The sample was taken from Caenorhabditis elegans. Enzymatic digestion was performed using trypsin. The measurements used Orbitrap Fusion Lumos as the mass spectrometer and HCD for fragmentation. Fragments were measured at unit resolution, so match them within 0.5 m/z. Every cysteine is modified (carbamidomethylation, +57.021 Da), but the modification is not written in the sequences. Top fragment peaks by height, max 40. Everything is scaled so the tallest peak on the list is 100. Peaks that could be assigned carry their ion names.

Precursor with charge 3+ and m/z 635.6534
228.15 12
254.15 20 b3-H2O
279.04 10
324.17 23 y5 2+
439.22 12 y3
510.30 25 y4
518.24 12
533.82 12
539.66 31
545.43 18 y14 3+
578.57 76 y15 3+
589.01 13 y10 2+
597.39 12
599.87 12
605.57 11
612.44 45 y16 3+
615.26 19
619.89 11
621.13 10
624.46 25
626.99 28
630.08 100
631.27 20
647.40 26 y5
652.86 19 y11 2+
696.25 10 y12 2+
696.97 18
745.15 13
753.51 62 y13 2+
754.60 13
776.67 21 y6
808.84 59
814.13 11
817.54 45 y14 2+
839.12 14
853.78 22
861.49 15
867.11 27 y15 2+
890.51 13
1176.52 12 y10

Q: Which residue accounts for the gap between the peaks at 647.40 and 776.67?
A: The gap equals 129.27 and corresponds to glutamate (E), which has a residue mass of 129.04.

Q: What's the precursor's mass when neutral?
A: First m/z − 1.00728, then × 3: 1903.938 Da.

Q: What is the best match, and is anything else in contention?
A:
* ATVQNSKTGELEHATYR: 0.99

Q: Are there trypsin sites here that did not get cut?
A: Yes, 1: after K7.

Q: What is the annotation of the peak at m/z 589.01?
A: m/z: 589.01 | Ion: y10 2+ | Description: the last 10 residues (TGELEHATYR), charge 2+

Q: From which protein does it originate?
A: Prolyl 4-hydroxylase subunit alpha-2 (phy-2, Q20065), residues 353 to 369.

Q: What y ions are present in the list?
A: y3, y4, y5, y6, y10, y11, y12, y13, y14, y15 and y16.